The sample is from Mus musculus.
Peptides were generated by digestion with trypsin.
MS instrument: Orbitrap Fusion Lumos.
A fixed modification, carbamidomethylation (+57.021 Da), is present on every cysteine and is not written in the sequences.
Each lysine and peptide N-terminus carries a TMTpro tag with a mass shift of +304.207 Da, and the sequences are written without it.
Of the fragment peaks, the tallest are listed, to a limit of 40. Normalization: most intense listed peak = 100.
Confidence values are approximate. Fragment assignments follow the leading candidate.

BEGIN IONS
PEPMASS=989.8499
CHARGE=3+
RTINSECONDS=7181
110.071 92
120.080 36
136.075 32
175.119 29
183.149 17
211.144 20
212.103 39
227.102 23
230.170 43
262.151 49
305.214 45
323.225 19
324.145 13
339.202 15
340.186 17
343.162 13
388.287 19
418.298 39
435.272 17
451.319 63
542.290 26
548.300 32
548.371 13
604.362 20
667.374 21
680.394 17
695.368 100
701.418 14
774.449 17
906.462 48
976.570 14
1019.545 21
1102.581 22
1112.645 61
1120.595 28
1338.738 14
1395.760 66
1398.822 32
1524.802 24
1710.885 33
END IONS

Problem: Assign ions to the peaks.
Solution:
175.12  y1 +R
435.27  y3 +FL
339.20  y5++ +LE
774.45  y6 +P
1112.65  y9 +PLQ
1338.74  y11 +PE
1395.76  y12 +G
1524.80  y13 +E
1710.89  y14 +W
548.30  b2 +EN
695.37  b3 +F
906.46  b5 +PN
1019.55  b6 +L
1120.60  b7 +T
1102.58  b7-H2O
667.37  a3
183.15  int PL-CO
211.14  int PL
212.10  int PN
227.10  int PE
324.15  int HW
340.19  int EPL
110.07  imm(H)
120.08  imm(F)
305.21  cleaved tag

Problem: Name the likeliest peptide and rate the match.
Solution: ENFPNLTHWEGPEPLQPLEFLR, 99%

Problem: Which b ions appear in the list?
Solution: b2, b3, b5, b6 and b7.